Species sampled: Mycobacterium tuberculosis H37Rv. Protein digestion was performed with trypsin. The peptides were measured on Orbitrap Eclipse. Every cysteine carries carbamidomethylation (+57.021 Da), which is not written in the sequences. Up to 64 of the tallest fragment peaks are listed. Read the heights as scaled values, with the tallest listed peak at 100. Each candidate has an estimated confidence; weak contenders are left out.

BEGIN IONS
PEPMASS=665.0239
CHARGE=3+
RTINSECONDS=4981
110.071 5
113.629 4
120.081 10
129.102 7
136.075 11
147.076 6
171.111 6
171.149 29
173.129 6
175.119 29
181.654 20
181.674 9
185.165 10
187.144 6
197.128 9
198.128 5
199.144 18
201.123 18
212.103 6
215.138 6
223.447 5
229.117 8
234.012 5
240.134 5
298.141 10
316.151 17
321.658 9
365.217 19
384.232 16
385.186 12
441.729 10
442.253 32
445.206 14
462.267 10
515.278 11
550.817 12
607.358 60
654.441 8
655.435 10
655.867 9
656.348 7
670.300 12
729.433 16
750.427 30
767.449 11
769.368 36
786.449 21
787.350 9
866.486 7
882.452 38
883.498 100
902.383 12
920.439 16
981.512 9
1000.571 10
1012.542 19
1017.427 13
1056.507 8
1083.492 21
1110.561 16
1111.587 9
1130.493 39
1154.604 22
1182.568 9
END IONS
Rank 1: HQGM[+15.9949]SIVLVEPGPGLTVSR
Confidence: 99%
Mods: oxidation on M4
Molecular formula: C86H145N25O27S
Error: +1.8 ppm
Explained intensity: 39%
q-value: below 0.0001
From protein: Probable acyl-CoA dehydrogenase FadE3 (fadE3, P96397)
Residues: 183-201
Protein's organism: Mycobacterium tuberculosis
Precursor neutral mass: 1992.050 Da
Residues the ladder does not order: H1-I6, P13-L15, T16-S18
Explained peaks: 883.50 y9; 882.45 b8; 769.37 b7; 442.25 y9(2+); 175.12 y1; 786.45 y8; 1012.54 y10; 365.22 y7(2+); 729.43 y7; 1110.56 b10; 385.19 b7(2+); 670.30 b6; 462.27 y4; 441.73 b8(2+); 981.51 b9; 212.10 int. GPG; 110.07 imm. H